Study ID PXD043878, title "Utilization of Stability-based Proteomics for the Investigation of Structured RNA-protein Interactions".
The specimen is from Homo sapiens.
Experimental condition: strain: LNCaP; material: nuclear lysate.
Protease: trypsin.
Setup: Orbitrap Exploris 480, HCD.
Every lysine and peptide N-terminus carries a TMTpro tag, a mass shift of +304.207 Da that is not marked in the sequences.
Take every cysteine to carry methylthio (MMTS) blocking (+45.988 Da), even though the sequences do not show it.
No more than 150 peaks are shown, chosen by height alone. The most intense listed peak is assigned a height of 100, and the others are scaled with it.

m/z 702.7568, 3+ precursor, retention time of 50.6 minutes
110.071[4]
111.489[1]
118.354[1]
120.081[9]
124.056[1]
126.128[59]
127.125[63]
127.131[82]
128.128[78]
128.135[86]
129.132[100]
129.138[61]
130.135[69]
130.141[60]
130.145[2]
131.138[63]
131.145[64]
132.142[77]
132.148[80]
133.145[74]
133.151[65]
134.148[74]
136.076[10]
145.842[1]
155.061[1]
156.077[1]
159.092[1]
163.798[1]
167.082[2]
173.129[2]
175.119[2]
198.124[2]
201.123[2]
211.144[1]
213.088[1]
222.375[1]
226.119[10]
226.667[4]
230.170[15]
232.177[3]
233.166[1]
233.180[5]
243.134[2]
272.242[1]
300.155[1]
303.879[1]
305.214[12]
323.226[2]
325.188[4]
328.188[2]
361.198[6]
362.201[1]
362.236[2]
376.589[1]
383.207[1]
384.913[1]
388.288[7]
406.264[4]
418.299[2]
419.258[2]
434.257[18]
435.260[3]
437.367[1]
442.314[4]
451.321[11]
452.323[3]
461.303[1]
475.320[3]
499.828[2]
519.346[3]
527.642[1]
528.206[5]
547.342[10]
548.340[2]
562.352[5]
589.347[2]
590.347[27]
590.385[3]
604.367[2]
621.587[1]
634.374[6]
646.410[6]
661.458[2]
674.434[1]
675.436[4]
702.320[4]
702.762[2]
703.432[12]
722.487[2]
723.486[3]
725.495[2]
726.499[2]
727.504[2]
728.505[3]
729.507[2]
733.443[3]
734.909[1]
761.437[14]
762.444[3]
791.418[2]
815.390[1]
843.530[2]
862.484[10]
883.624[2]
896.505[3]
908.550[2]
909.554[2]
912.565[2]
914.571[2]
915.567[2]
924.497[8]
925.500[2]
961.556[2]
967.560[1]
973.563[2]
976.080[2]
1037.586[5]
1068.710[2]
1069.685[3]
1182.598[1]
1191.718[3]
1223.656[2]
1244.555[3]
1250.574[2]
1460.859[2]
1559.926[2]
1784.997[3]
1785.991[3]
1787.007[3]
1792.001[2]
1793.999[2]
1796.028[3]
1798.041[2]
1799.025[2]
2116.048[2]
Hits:
#1 EIVDYIADKK (prob. 99%)
Error: -3.2 ppm
Intensity explained: 83%
Bond coverage: 9 of 9
Protein: Acyl carrier protein, mitochondrial (NDUFAB1, O14561)
Protein positions: 143-152
Measured neutral mass: 2105.249 Da
Cleavage: one end was not made by the enzyme
Residues whose order the peaks leave open: none
Fragment ions: 126.128 = reporter ion, 127.125 = reporter ion, 127.131 = reporter ion, 128.128 = reporter ion, 128.135 = reporter ion, 129.132 = reporter ion, 129.138 = reporter ion, 130.135 = reporter ion, 130.141 = reporter ion, 130.145 = reporter ion, 131.138 = reporter ion, 131.145 = reporter ion, 132.142 = reporter ion, 132.148 = reporter ion, 133.145 = reporter ion, 133.151 = reporter ion, 134.148 = reporter ion, 136.076 = imm(Y), 300.155 = int(IAD), 305.214 = tag ion, 328.188 = int(IVD), 406.264 = a1, 434.257 = b1, 435.260 = b1 13C, 442.314 = y2++, 451.321 = y1, 452.323 = y1 13C, 499.828 = y3++, 519.346 = a2, 547.342 = b2, 646.410 = b3, 702.762 = precursor+++, 733.443 = a4, 761.437 = b4, 762.444 = b4 13C, 883.624 = y2, 896.505 = a5, 924.497 = b5, 925.500 = b5 13C, 1037.586 = b6, 1069.685 = y4, 1223.656 = b8, 1460.859 = y7, 1559.926 = y8